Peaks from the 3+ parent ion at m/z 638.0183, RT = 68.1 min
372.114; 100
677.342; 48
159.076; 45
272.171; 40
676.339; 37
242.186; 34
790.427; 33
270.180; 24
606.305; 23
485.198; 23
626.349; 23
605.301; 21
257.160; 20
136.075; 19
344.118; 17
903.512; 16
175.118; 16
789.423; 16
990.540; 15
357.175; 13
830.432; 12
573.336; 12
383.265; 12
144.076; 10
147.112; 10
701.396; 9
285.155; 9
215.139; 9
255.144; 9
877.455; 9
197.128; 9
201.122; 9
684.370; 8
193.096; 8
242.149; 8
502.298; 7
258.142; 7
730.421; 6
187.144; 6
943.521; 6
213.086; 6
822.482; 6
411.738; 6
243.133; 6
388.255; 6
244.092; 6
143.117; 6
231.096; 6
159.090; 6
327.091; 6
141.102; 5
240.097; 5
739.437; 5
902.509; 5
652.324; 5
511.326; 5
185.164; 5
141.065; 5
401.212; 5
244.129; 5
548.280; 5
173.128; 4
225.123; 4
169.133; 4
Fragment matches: a2 (242.186), b2 (270.180), b5 (626.349), y2-18 (257.160), int. LQD (357.175), y7 (830.432), y5 (573.336), b3 (383.265), y1 (147.112), y6 (701.396), y6-17 (684.370), y4 (502.298), y2-17 (258.142), y8 (943.521), b7-18 (822.482), y3 (388.255), b6 (739.437), b4 (511.326)
Proposed sequence: [Carbamidomethyl]-VILQDITELEQANLQK
Est. probability: 0.75
Neutral mass: 1911.033 Da

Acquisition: Sample: Phaeodactylum tricornutum. The sample: material: cells. Peptides were produced with trypsin as the protease. Note that the instrument was Q Exactive Plus.